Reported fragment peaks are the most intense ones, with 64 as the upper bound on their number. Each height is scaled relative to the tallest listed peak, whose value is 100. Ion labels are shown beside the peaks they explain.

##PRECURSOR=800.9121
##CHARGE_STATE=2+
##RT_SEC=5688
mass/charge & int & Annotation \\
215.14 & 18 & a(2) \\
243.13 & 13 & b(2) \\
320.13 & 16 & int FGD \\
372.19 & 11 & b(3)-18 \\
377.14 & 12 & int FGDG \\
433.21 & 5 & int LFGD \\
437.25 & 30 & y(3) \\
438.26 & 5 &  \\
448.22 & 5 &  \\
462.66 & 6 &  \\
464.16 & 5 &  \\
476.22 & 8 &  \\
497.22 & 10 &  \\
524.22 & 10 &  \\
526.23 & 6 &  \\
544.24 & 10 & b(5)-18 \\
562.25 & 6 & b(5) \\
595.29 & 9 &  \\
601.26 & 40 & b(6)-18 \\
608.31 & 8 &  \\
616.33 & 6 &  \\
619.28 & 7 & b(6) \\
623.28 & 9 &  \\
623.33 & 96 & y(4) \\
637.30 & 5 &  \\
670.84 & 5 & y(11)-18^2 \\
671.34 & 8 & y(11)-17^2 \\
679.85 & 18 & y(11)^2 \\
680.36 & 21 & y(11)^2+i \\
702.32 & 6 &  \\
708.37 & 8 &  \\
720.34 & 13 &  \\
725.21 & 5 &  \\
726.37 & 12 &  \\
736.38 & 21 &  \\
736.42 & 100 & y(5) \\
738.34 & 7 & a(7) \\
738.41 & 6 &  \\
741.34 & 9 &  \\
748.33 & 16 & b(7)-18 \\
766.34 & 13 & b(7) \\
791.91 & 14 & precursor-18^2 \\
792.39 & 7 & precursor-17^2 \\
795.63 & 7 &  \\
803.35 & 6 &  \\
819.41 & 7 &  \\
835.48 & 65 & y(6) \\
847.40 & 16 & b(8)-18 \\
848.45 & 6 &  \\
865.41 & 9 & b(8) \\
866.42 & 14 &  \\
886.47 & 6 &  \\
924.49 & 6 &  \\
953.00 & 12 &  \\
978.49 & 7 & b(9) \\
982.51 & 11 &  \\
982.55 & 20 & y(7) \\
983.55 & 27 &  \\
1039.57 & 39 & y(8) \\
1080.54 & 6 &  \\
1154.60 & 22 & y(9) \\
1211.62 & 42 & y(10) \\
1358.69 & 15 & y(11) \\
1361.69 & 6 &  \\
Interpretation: ELFGDGFVIWYVR
Est. probability: 99%
Next best: none found
PTMs: none
Monoisotopic mass: 1599.8086 Da
Precursor error: +0.7 ppm
Explained intensity: 71%
Bonds covered: 9 of 12
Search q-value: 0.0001
Stretches of unproven order: E1-L2, Y11-R13

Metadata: The sample was obtained from Adineta vaga. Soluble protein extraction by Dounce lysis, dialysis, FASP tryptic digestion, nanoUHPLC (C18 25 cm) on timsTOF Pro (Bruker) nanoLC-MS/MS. The sample: material: whole animal soluble protein extract. Protease: trypsin. Mass spectrometer used: timsTOF Pro.